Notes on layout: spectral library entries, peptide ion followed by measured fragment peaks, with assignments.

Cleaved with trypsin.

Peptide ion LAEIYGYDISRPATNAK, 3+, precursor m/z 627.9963
130.087(201) [y1-NH3] / 133.043(105) / 136.075(839) [immonium Y] / 143.118(92) / 147.112(270) [y1] / 157.133(485) [a2] /
159.076(38) / 171.112(36) / 173.093(99) [internal AT] / 173.128(43) / 175.119(151) / 185.128(604) [b2] /
185.165(55) / 186.088(39) [internal NA] / 193.096(46) [internal YG-CO] / 197.128(180) / 200.139(103) [y2-H2O] / 201.087(180) [internal AE] /
201.123(101) [y2-NH3] / 213.159(46) / 215.139(409) [internal EI-CO] / 218.150(172) [y2] / 219.148(93) / 221.093(35) [internal YG] /
225.124(58) [internal EI-H2O] / 227.103(97) / 228.135(46) / 243.134(115) [internal EI] / 249.159(107) [internal IY-CO] / 272.169(45) /
277.154(40) [internal IY] / 285.157(85) / 286.175(41) [a3] / 302.293(51) / 314.170(525) [b3] / 315.169(36) [y3-NH3] /
326.170(101) / 332.196(37) [y3] / 335.709(197) / 425.239(52) / 425.692(44) / 445.206(38) /
479.276(99) [y9^2] / 499.181(47) [internal YGYD] / 516.315(42) / 536.787(56) [y10^2] / 565.270(44) / 570.754(57) /
571.264(36) / 583.331(36) / 601.326(126) [y6] / 602.313(49) / 618.319(152) [y11^2] / 630.354(132) /
642.325(37) / 646.832(515) [y12^2] / 670.416(447) / 672.332(54) / 712.339(98) / 719.362(36) [y13-H2O^2] /
728.363(999) [y13^2] / 740.391(45) [y7-NH3] / 741.394(142) / 749.310(43) / 778.451(51) / 779.458(155) /
783.381(36) / 784.908(307) [y14^2] / 785.406(323) [y14^2 13C] / 786.395(146) / 791.358(51) / 793.416(198) /
805.388(40) / 827.429(48) [y8-NH3] / 840.425(127) [y15-H2O^2] / 844.458(144) [y8] / 848.378(45) / 849.424(239) [y15^2] /
850.396(158) / 851.388(57) / 855.406(46) / 856.449(99) / 880.418(51) / 883.500(51) /
884.952(167) [y16^2] / 885.443(181) / 893.551(38) / 905.385(40) / 915.398(37) / 916.415(40) /
957.544(48) [y9] / 976.423(125) / 1008.468(143) / 1011.444(55) / 1026.399(50) / 1072.566(136) [y10] /
1115.444(37) / 1235.640(48) [y11] / 1292.645(148) [y12] / 1455.713(46) [y13]
Match probability: 0.99

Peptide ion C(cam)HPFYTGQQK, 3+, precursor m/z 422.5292
91.054(14) / 101.071(103) [immonium Q] / 102.055(17) / 107.049(53) / 110.072(85) [immonium H] / 119.050(19) /
120.081(126) [immonium F] / 124.039(19) / 129.102(304) [y1-H2O] / 130.086(57) [y1-NH3] / 133.043(32) [a1] / 136.076(999) [immonium Y] /
141.065(17) [internal TG-H2O] / 147.113(104) [y1] / 159.076(35) [internal TG] / 166.061(12) / 169.061(18) / 173.092(11) /
175.119(35) / 186.087(60) [internal GQ] / 188.038(11) / 199.180(54) / 205.064(13) / 207.087(14) /
217.133(110) [internal PF-CO] / 222.116(15) [y4-NH3^2] / 227.174(16) / 239.149(18) / 240.133(44) / 245.128(57) [internal PF] /
248.160(20) / 253.076(64) / 257.125(14) [internal QQ] / 257.160(88) [y2-H2O] / 257.615(286) / 258.145(137) [y2-NH3] /
262.153(12) / 263.113(44) / 265.118(17) [internal YT] / 270.102(64) [a2] / 275.170(114) [y2] / 280.087(15) [b2-H2O] /
281.070(162) / 281.152(52) [y5^2] / 287.134(43) [internal TGQ] / 292.678(10) / 297.119(11) / 298.096(543) [b2] /
300.095(14) / 304.162(17) / 314.144(19) [internal GQQ] / 316.636(66) / 324.154(13) / 339.145(120) /
363.183(16) / 375.235(18) / 380.664(19) / 381.157(13) / 385.219(68) [y3-H2O] / 386.202(81) [y3-NH3] /
394.661(11) [b6-H2O^2] / 395.150(75) [b3] / 396.147(12) / 398.162(14) / 403.224(11) [y3] / 408.187(11) /
409.178(19) / 410.848(17) / 415.193(13) [internal TGQQ] / 416.525(36) [p-H2O^3] / 425.214(11) / 431.683(12) /
443.225(45) [y4-NH3] / 460.251(436) [y4] / 475.739(53) [y8-H2O^2] / 476.249(10) / 497.201(14) / 514.224(114) [a4] /
524.208(14) [b4-H2O] / 524.759(11) / 525.190(16) / 526.260(14) / 531.315(13) / 542.217(359) [b4] /
543.297(13) / 545.272(11) / 561.208(17) / 561.299(350) [y5] / 584.345(18) / 616.290(15) /
618.351(53) / 639.337(21) / 677.287(43) [a5] / 705.279(140) [b5] / 706.266(15) / 706.359(13) /
724.361(47) [y6] / 752.383(11) / 845.338(15) [b7-H2O] / 853.417(20) [y7-H2O]
Match probability: 0.99